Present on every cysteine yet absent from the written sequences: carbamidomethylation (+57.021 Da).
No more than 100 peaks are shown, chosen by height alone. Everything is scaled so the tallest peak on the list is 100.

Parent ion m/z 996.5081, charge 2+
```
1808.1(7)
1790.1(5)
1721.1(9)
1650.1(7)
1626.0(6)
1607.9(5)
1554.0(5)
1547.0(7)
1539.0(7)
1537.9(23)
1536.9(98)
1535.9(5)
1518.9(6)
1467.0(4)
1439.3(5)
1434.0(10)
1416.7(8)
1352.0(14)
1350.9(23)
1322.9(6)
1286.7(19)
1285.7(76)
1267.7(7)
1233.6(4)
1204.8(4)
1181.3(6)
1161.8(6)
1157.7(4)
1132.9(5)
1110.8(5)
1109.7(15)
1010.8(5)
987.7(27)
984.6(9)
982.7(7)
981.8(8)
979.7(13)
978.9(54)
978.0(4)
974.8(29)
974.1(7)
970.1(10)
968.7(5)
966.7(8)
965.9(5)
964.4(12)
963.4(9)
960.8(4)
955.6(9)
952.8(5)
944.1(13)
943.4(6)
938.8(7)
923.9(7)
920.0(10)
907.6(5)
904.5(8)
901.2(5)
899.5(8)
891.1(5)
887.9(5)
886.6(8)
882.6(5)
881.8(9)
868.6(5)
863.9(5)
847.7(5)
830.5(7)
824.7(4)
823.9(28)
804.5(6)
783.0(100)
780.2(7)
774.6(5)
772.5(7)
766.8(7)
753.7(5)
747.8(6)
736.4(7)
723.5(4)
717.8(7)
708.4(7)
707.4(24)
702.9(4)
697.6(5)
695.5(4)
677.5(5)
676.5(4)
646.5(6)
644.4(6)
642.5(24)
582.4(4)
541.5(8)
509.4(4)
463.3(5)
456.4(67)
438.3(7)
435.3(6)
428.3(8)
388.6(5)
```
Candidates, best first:
- AINEIR[+10.0083]PGMTGAEADAISR[+10.0083], 0.99
PTMs: a heavy SILAC label on R6 and a heavy SILAC label on R19 | Formula: C69[13C]12H138N18[15N]8O29S | Monoisotopic mass: 1991.0009 Da | Protein: Proline dipeptidase (NWMN_1434, A0A0H3KCW8) | Species: Staphylococcus aureus | Observed mass: 1991.002 Da | Order not fixed by the main ion series: A1-N3, P7-T10, G11-E13, A14-D15, S18-R19
Fragment matches:
b4 428.3
y4-H2O 438.3
y4 456.4
b5 541.5
y6 642.5
b6 707.4
b6 M+1 708.4
y15²⁺ 783.0
y16²⁺ 847.7
y9 899.5
b9-H2O 974.8
p-H2O²⁺ 987.7
b12-NH3 1204.8
y13-H2O 1267.7
y13 1285.7
y13 M+1 1286.7
b13 1350.9
b13 M+1 1352.0
b15-H2O 1518.9
b15 1536.9
b15 M+1 1537.9
b16 1607.9
b17 1721.1

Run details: The biological source of the sample is Staphylococcus aureus subsp. aureus str. Newman. The digesting enzyme was trypsin. Precursor fragmentation: CID. Fragments were measured at unit resolution, so match them within 0.5 m/z.